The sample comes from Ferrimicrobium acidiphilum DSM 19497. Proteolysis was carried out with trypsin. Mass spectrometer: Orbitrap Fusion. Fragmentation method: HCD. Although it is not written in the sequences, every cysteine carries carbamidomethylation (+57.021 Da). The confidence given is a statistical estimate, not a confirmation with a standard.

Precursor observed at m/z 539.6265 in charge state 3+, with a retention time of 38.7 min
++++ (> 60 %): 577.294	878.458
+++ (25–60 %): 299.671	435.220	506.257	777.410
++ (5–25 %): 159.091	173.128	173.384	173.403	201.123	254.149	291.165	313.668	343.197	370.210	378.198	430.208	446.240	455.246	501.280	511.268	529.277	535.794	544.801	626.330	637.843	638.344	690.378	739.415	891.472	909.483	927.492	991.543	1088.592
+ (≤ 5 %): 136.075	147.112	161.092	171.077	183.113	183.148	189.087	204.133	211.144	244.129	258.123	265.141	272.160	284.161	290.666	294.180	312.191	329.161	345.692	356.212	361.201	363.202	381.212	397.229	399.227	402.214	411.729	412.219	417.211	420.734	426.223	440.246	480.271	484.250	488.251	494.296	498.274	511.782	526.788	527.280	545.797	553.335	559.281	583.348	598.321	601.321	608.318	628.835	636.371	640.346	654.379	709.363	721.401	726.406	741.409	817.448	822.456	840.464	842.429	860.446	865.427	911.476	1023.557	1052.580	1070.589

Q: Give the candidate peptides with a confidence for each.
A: VTAAWPITSIAAGSSGK
P(correct): 0.99

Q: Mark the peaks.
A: 147.112: y1; 204.133: y2; 291.165: y3; 378.198: y4; 435.220: y5; 506.257: y6; 577.294: y7; 690.378: y8; 345.692: y8++; 777.410: y9; 878.458: y10; 991.543: y11; 1088.592: y12; 544.801: y12++; 637.843: y13++; 201.123: b2; 272.160: b3; 343.197: b4; 529.277: b5; 626.330: b6; 739.415: b7; 840.464: b8; 927.492: b9; 417.211: y5-H2O; 488.251: y6-H2O; 559.281: y7-H2O; 860.446: y10-H2O; 1070.589: y12-H2O; 535.794: y12-H2O++; 628.835: y13-H2O++; 183.113: b2-H2O; 254.149: b3-H2O; 511.268: b5-H2O; 608.318: b6-H2O; 721.401: b7-H2O; 822.456: b8-H2O; 909.483: b9-H2O; 173.128: a2; 501.280: a5; 161.092: int(TS-CO); 171.077: int(TS-H2O); 183.148: int(PI-CO); 189.087: int(TS); 211.144: int(PI); 244.129: int(TAA); 258.123: int(AW); 294.180: int(PIT-H2O); 312.191: int(PIT); 329.161: int(AAW); 430.208: int(TAAW); 498.274: int(WPIT); 583.348: int(PITSIA); 159.091: imm(W); 638.344: y13++ isotope

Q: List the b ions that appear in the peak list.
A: b2, b3, b4, b5, b6, b7, b8 and b9.

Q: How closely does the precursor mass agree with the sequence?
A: Referenced to the computed m/z of 539.6263, the error is +0.4 ppm.

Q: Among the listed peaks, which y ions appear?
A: y1, y2, y3, y4, y5, y6, y7, y8, y9, y10, y11, y12 and y13.